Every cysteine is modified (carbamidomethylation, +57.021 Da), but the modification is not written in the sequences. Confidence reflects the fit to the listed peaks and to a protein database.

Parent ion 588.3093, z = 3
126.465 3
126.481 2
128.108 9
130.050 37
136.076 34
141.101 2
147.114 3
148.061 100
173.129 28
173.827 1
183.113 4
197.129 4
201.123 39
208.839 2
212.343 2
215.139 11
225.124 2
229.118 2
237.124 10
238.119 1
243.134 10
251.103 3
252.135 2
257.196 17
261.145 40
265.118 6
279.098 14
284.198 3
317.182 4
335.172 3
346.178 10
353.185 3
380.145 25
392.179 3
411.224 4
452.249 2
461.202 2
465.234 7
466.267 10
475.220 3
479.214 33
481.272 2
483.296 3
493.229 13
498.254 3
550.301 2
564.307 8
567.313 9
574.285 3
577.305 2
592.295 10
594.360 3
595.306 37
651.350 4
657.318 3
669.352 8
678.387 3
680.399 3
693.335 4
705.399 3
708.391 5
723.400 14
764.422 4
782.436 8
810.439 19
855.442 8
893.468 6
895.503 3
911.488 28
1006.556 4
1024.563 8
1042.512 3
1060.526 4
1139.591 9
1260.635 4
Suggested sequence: VTYDITSKPPGTIELE
Posterior probability: 99%
Modifications: none
Formula: C79H127N17O28
Theoretical neutral mass: 1761.9036 Da
Matched intensity: 68%
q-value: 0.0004
Organism: Sordaria macrospora
Neutral mass: 1761.906 Da
Labelled peaks: y(1)-H2O (130.050), Imm-Y (136.076), y(1) (148.061), a(2) (173.129), b(2)-H2O (183.113), int IT-H2O (197.129), b(2) (201.123), int IT (215.139), int DI (229.118), int TY-CO (237.124), y(2)-H2O (243.134), int YD-CO (251.103), int PPG (252.135), y(2) (261.145), int TY (265.118), int YD (279.098), int TSK (317.182), b(3)-H2O (346.178), int TYD (380.145), int YDI (392.179), b(4)-H2O (461.202), int PPGTI (466.267), b(4) (479.214), int TYDI (493.229), int PGTIE (498.254), b(5)-H2O (574.285), y(11)-H2O++ (577.305), b(5) (592.295), int PPGTIE (595.306), b(6) (693.335), y(8) (855.442), b(12) (1260.635)

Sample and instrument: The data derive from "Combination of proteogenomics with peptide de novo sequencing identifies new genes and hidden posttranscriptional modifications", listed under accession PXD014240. The sample derives from Sordaria macrospora. Recorded for this sample: strain: R19027 (wild type); genotype: wild type; genome: PRJNA391581; material: mycelium; time: 7 days; medium: BMM liquid medium; method: trypsin digestion, pH 8. Enzyme used for proteolysis: trypsin.